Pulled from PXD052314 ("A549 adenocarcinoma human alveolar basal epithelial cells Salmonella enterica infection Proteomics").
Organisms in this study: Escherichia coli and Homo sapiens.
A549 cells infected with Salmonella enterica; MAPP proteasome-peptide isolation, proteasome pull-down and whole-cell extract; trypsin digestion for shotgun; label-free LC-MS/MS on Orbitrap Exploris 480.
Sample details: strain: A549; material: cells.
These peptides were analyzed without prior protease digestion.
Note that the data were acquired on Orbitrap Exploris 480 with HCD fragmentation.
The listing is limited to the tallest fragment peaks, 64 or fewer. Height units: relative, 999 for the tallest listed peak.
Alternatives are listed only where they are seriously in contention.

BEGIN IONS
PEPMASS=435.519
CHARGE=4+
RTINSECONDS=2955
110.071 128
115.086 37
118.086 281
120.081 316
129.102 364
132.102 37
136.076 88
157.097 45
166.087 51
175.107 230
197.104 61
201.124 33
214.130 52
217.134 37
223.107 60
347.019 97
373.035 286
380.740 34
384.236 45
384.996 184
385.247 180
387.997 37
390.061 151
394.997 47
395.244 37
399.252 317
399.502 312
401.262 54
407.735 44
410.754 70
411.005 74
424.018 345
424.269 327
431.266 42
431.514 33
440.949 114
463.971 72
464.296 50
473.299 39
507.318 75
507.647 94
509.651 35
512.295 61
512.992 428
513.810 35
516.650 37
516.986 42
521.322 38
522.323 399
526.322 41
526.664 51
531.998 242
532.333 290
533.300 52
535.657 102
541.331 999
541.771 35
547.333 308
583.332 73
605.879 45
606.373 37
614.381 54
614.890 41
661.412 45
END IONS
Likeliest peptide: GRIGQAIARRLKPFGV
Reliability: almost certain, 99%
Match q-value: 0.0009; Source protein: Glyoxylate reductase/hydroxypyruvate reductase (GRHPR, Q9UBQ7); Protein positions: 162-177; Species: Homo sapiens; Neutral mass: 1738.047 Da
Labelled peaks:
ion	m/z
y1	118.086
y2	175.107
y9²⁺	522.323
y11²⁺	614.381
b2	214.130
b4	384.236
b5	512.295
b6	583.332
b12³⁺	440.949
b13³⁺	473.299
b15³⁺	541.331
y2-H2O	157.097
y9-NH3²⁺	513.810
y11-NH3²⁺	605.879
b2-NH3	197.104
p-NH3⁴⁺	431.266
immonium F	120.081
p-NH3⁴⁺ 13C	431.514